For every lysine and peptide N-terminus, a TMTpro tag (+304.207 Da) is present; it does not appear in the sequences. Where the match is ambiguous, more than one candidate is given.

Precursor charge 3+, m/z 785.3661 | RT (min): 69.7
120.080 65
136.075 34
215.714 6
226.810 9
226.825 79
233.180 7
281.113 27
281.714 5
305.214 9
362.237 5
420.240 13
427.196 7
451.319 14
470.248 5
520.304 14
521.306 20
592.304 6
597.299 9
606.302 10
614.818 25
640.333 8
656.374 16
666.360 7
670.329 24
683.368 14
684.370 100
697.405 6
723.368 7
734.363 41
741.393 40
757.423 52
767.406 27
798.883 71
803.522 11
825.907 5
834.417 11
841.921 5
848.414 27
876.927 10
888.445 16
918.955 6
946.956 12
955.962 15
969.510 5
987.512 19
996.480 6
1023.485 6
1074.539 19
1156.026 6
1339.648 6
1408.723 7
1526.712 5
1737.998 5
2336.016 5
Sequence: DGYTFVSHQQEVGTGYFD (confidence 0.99)
Modifications: only the fixed ones
Bonds covered: 13 of 17
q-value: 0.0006
Cleavage: one end was not made by the enzyme
Annotated peaks: Imm-F = 120.080; Imm-Y = 136.075; y2 = 281.113; whole tag = 305.214; b1 = 420.240; b8-18^2+ = 597.299; b8^2+ = 606.302; b3 = 640.333; b9^2+ = 670.329; b4-18 = 723.368; b10^2+ = 734.363; b11^2+ = 798.883; b12^2+ = 848.414; b13^2+ = 876.927; b5 = 888.445; b15-18^2+ = 946.956; b15^2+ = 955.962; b6-18 = 969.510; b6 = 987.512; b7 = 1074.539; b9 = 1339.648

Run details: The digesting enzyme was trypsin. The data come from Orbitrap Fusion Lumos.